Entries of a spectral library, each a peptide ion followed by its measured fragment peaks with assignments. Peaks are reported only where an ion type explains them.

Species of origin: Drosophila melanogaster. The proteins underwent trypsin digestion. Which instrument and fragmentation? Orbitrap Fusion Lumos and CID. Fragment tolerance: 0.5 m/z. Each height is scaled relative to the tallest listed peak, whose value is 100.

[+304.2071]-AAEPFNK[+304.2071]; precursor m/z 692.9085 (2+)
| 683.86 | 100 | [prec-H2O^2+]
| 809.57 | 90 | [y4]
| 576.34 | 66 | [b3]
| 1009.59 | 23 | [y6]
| 376.33 | 21 | [b1]
| 938.67 | 16 | [y5]
| 451.42 | 11 | [y1]
Est. probability: 90%

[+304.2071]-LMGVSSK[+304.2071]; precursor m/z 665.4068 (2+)
| 656.43 | 100 | [prec-H2O^2+]
| 912.53 | 97 | [y6]
| 625.40 | 68 | [y3]
| 418.35 | 65 | [b1]
| 781.58 | 56 | [y5]
| 705.50 | 54 | [b4]
| 549.38 | 36 | [b2]
| 451.33 | 29 | [y1]
| 606.38 | 27 | [b3]
| 390.35 | 20 | [a1]
| 792.49 | 19 | [b5]
| 538.47 | 19 | [y2]
| 724.53 | 14 | [y4]
| 706.37 | 11 | [b4 13C]
Est. probability: 99%

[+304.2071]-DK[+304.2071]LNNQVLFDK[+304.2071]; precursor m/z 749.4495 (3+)
| 767.67 | 100 | [b8^2+]
| 710.91 | 76 | [b7^2+]
| 713.50 | 64 | [y3]
| 826.55 | 57 | [y4]
| 661.51 | 46 | [b6^2+]
| 898.57 | 43 | [b10^2+]
| 743.60 | 29 | [prec-H2O^3+]
| 451.33 | 29 | [y1]
| 914.16 | 25 | [y10^2+]
| 566.41 | 24 | [y2]
| 841.19 | 19 | [b9^2+]
| 714.32 | 18 | [y3 13C]
| 827.52 | 12 | [y4 13C]
| 420.37 | 8 | [b1]
| 540.47 | 7 | [b4^2+]
| 925.60 | 7 | [y5]
| 483.51 | 7 | [b3^2+]
| 567.47 | 7 | [y2 13C]
Est. probability: 99%

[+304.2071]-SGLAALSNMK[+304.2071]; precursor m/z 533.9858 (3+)
| 575.47 | 100 | [b9^2+]
| 451.33 | 88 | [y1]
| 409.32 | 69 | [b6^2+]
| 452.96 | 41 | [b7^2+]
| 528.05 | 27 | [prec-H2O^3+]
| 500.98 | 26 | [b8-H2O^2+]
| 704.42 | 25 | [b5]
| 582.32 | 22 | [y2]
| 766.42 | 22 | [y4-NH3]
| 509.98 | 20 | [b8^2+]
| 352.61 | 16 | [b5^2+]
| 696.46 | 14 | [y3]
| 452.23 | 12 | [y1 13C]
| 448.98 | 10 | [y5^2+]
| 783.42 | 10 | [y4]
| 392.33 | 9 | [b1 or y4^2+]
| 679.40 | 9 | [y3-NH3]
| 817.53 | 7 | [b6]
| 705.42 | 7 | [b5 13C]
| 583.40 | 6 | [y2 13C]
| 633.48 | 5 | [b4]
| 767.41 | 5 | [y4-NH3 13C]
Est. probability: 99%